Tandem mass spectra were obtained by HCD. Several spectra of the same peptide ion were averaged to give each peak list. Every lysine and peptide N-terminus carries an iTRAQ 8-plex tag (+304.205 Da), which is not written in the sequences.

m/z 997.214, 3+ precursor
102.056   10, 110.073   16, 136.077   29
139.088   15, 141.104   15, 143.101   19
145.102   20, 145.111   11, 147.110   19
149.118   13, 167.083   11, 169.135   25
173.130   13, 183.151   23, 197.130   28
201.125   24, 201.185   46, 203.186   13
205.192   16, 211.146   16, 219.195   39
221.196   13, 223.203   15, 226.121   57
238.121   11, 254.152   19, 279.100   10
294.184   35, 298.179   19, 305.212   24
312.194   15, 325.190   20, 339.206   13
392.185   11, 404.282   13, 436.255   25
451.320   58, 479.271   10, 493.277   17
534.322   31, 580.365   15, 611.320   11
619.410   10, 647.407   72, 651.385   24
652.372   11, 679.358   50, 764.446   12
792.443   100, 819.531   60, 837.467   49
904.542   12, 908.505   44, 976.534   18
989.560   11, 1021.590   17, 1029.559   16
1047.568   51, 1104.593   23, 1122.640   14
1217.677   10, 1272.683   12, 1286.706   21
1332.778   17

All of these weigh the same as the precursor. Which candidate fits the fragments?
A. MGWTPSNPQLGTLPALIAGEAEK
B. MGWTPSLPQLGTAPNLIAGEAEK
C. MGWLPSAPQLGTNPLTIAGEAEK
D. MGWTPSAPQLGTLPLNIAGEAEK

Which one? C, MGWLPSAPQLGTNPLTIAGEAEK.

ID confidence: firm
Fragment matches:
- y1, 451.320
- y2, 580.365
- y5, 837.467
- y6, 908.505
- y7, 1021.590
- y8, 1122.640
- y10, 1332.778
- b1, 436.255
- b2, 493.277
- b3, 679.358
- b4, 792.443
- b6, 976.534
- b7, 1047.568
- b9, 1272.683
- b7-H2O, 1029.559
- a4, 764.446
- PLT-H2O internal, 294.184
- LPS internal, 298.179
- PLT internal, 312.194
- NPL internal, 325.190
- PQL internal, 339.206
- PQLGTN internal, 611.320
- imm(E), 102.056
- whole tag, 305.212